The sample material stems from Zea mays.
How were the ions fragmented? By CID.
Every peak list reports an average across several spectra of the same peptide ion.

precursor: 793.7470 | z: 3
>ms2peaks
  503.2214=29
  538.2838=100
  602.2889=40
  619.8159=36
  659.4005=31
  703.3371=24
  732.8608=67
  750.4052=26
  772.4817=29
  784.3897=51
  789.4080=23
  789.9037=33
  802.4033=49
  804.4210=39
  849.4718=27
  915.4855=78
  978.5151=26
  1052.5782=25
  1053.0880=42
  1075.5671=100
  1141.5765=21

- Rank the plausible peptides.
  {"SGMVQVTVLPEYPEVYNIVNK": "99%"}

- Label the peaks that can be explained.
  {"b(5)": 503.2214, "y(9)++": 538.2838, "b(6)": 602.2889, "y(10)++": 619.8159, "b(7)": 703.3371, "y(12)++": 732.8608, "y(6)": 750.4052, "b(8)-H2O": 784.3897, "y(13)++": 789.4080, "y(13)++ M+1": 789.9037, "b(8)": 802.4033, "y(7)": 849.4718, "b(9)": 915.4855, "y(8)": 978.5151, "y(9)": 1075.5671, "b(11)": 1141.5765}